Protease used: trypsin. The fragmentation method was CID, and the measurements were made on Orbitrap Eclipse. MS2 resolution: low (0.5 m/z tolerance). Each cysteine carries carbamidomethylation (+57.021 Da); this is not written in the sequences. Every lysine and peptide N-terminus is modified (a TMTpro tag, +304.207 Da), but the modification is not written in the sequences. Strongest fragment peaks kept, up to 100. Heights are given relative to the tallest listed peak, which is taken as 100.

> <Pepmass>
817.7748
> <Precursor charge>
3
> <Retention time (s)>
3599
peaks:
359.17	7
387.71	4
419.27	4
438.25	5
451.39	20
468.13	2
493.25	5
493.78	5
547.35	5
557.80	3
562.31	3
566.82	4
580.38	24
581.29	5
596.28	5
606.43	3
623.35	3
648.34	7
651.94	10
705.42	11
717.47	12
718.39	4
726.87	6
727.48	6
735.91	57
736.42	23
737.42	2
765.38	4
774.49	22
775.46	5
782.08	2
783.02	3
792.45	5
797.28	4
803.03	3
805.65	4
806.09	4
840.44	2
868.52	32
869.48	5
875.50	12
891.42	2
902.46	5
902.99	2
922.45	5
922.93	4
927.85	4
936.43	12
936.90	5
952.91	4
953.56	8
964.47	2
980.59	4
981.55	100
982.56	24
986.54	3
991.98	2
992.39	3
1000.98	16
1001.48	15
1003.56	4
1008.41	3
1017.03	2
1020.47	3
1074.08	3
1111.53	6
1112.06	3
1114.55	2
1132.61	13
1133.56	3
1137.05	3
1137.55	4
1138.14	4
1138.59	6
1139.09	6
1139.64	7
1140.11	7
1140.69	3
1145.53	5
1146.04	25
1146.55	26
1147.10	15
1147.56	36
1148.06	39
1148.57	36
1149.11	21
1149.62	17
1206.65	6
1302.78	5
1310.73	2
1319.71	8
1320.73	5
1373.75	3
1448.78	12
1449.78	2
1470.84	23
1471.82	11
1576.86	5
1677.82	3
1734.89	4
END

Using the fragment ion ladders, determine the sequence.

Charge 3+ and m/z 817.7748 put the neutral mass of the precursor at 2450.303 Da.

y ladder from the C-terminus, baseline water + proton = 19.018:
y1 451.39: +432.37 = K(+304.21)
y2 580.38: +128.99 = E
y3 717.47: +137.09 = H
y4 774.49: +57.02 = G
y5 875.50: +101.01 = T
y6 1003.56: +128.06 = Q
y7 1132.61: +129.05 = E
y ion 1373.75: +241.14 = maybe L/I + Q; order not shown
y ion 1470.84: +97.09 = P
Remainder from the last y ion to MH+: 980.47 = residues left unassigned

Stepping through the b ions from the N-terminus, beginning from a proton (1.007):
b1 419.27: +418.26 = N with the terminal +304.21
b2 547.35: +128.08 = Q
b3 648.34: +100.99 = T
b4 705.42: +57.08 = G
b6 981.55: +276.13 = maybe E + F, or E + M(+15.99), or L/I + Y; order not shown
b ion 1206.65: +225.10 = maybe P + Q; order not shown
b ion 1319.71: +113.06 = L/I
b ion 1448.78: +129.07 = E
b ion 1576.86: +128.08 = Q
b ion 1677.82: +100.96 = T
b ion 1734.89: +57.07 = G
From the last b ion to the whole peptide (MH+ - H2O): 698.41 = residues left unassigned

From b 1206.65, y 1373.75 and the neutral mass: 128.08 = maybe Q, or A + G; order not shown

The steps fix NQTG(276.13 Da)P(128.08 Da)LEQTGHEK, where a mass stands for residues that they leave open. Leu and Ile weigh the same, so both are written L.

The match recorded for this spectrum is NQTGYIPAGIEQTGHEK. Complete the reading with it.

The gap of 276.13 is YI, calculated 276.147.
The gap of 128.08 is AG, calculated 128.059.
Calculated mass 2450.305 Da; observed 2450.303 Da.

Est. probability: 99%
Annotated peaks:
- 387.71: y4++
- 419.27: b1
- 438.25: y5++
- 451.39: y1
- 547.35: b2
- 580.38: y2
- 581.29: y2 M+1
- 623.35: y8++
- 648.34: b3
- 651.94: y9++
- 705.42: b4
- 717.47: y3
- 718.39: y3 M+1
- 735.91: y11++
- 774.49: y4
- 775.46: y4 M+1
- 792.45: y12++
- 875.50: y5
- 902.46: y14++
- 936.43: b15++
- 981.55: b6
- 982.56: b6 M+1
- 986.54: y6-NH3
- 1000.98: b16++
- 1003.56: y6
- 1017.03: y16++
- 1114.55: y7-H2O
- 1132.61: y7
- 1133.56: y7 M+1
- 1206.65: b9
- 1319.71: b10
- 1320.73: b10 M+1
- 1373.75: y10
- 1448.78: b11
- 1449.78: b11 M+1
- 1470.84: y11
- 1471.82: y11 M+1
- 1576.86: b12
- 1677.82: b13
- 1734.89: b14